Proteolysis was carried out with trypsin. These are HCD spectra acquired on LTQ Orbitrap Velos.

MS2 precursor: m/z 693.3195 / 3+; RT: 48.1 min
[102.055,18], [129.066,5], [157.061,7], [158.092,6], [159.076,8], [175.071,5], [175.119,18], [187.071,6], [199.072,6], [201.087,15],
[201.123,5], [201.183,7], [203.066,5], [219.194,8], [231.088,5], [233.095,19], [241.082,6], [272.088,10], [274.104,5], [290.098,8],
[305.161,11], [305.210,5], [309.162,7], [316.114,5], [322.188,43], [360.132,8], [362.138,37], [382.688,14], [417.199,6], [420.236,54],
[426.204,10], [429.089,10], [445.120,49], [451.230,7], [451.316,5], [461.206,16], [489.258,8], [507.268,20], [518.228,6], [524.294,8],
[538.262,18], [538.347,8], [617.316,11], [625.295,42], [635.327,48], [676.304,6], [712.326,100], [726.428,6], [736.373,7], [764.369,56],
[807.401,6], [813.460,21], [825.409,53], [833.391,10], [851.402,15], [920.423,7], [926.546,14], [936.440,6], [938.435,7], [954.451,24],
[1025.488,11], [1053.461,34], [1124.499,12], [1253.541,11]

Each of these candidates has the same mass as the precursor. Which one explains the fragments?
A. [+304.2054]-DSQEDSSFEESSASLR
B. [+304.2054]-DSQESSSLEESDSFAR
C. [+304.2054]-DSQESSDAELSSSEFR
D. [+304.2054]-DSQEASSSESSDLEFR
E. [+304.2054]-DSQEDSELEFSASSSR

The answer is [+304.2054]-DSQESSDAELSSSEFR, option C. Compare the matched b and y ions: 7 for A, 9 for B, 18 for C, 7 for D and 5 for E.

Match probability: 99%
Peak labels:
y6 712.326
b4 764.369
b1 420.236
y7 825.409
b3 635.327
y2 322.188
y5 625.295
b7 1053.461
y8 954.451
b2 507.268
Imm-E 102.055
y1 175.119
y4 538.262
b5 851.402
internal AE 201.087
b8 1124.499
y9 1025.488
y2-NH3 305.161
b9 1253.541
b3-H2O 617.316
b5-H2O 833.391
internal SSD-H2O 272.088
b2-H2O 489.258
internal DA-CO 159.076
internal SSD 290.098
a4 736.373
b6-H2O 920.423
internal SS-H2O 157.061
y3 451.230
b6 938.435
internal ELSS 417.199
internal DA 187.071
y7-H2O 807.401
y8-H2O 936.440
y1-NH3 158.092
tag ion 305.210
internal DAE 316.114
internal LS 201.123
internal SD 203.066
internal SDA 274.104
internal SS 175.071